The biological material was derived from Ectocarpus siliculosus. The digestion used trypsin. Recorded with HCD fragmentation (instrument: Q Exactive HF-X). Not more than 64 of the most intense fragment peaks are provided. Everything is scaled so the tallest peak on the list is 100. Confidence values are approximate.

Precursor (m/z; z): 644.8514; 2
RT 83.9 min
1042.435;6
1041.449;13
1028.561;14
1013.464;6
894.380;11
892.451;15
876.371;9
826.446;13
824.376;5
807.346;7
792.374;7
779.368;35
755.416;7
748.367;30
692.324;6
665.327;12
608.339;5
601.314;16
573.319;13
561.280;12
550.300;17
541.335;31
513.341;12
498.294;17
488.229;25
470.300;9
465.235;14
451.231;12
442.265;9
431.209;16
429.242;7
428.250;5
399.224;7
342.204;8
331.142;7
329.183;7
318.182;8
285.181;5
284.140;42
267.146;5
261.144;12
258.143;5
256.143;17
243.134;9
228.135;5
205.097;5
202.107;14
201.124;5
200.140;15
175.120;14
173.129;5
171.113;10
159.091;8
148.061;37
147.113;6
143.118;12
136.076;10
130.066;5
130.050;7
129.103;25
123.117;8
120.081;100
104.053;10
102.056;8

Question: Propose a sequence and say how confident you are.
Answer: AKELVPWFGIE
Conf.: 99%

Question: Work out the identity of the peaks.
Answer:
y(1) 148.061
y(2) 261.144
y(4) 465.235
y(6) 748.367
b(2) 200.140
b(3) 329.183
b(4) 442.265
b(5) 541.335
b(9) 1028.561
y(1)-18 130.050
y(2)-18 243.134
a(5) 513.341
FGI internal 318.182
ELV internal 342.204
PWF internal 431.209
KELV internal 470.300
PWFG internal 488.229
PWFGI internal 601.314
imm. E 102.056
imm. F 120.081
imm. W 159.091

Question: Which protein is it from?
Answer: Glutamine synthetase (Esi_0188_0004, D7FPA6), residues 129 to 139 (not unique: other genes encoding it, 1).

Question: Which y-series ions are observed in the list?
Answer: y1, y2, y4 and y6.

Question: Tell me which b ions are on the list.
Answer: b2, b3, b4, b5 and b9.

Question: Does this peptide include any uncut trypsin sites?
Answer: Missed sites: 1, after K2.